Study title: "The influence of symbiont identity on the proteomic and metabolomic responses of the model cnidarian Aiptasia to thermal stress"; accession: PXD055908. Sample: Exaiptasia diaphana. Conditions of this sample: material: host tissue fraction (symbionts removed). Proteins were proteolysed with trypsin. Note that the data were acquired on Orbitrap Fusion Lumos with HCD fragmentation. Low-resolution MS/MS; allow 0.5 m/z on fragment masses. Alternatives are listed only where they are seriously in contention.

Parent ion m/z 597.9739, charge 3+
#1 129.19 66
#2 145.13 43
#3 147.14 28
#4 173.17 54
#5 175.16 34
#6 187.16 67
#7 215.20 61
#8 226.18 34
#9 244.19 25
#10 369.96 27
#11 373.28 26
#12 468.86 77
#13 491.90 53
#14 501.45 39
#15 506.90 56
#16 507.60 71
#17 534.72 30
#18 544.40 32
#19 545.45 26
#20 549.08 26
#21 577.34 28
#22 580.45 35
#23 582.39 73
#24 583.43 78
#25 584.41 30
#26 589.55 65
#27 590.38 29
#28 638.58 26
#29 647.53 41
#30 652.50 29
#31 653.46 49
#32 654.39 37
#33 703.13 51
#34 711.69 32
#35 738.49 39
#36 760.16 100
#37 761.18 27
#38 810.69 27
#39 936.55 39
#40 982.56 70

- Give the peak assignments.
  y1 +R (175.16) | y4 +QQL (544.40) | y5 +H[Carbamidomethyl] (738.49) | y5²⁺ (369.96) | y9²⁺ (583.43) | y10²⁺ +Q (647.53) | y11²⁺ +Q (711.69) | y12²⁺ +P (760.16) | y13²⁺ +T (810.69) | b2 +TA (173.17) | y10-H2O²⁺ (638.58) | a2 (145.13)

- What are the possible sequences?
  TATPQQAQEVH[Carbamidomethyl]QQLR
Reliability: highly likely

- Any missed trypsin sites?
  Zero.